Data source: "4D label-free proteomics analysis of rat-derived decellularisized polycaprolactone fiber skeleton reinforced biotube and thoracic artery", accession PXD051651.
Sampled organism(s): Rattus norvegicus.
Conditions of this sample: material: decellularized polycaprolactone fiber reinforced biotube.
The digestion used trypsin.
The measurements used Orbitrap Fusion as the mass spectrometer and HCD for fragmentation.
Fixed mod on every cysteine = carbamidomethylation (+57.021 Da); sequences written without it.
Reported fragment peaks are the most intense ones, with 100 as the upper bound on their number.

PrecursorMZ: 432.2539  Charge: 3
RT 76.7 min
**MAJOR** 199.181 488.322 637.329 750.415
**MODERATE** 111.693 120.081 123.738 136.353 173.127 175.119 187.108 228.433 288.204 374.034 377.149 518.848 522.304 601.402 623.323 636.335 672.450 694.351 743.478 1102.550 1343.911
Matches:
* DVSHLAALSLLR (confidence 99%)
Monoisotopic mass: 1293.7405 Da
Share of listed intensity explained: 32%
Precursor neutral mass: 1293.740 Da
Residues whose order the peaks leave open: D1-L5, S9-L10
Assignments:
175.119 → y1
288.204 → y2
488.322 → y4
601.402 → y5
672.450 → y6
743.478 → y7
623.323 → b6
694.351 → b7
187.108 → a2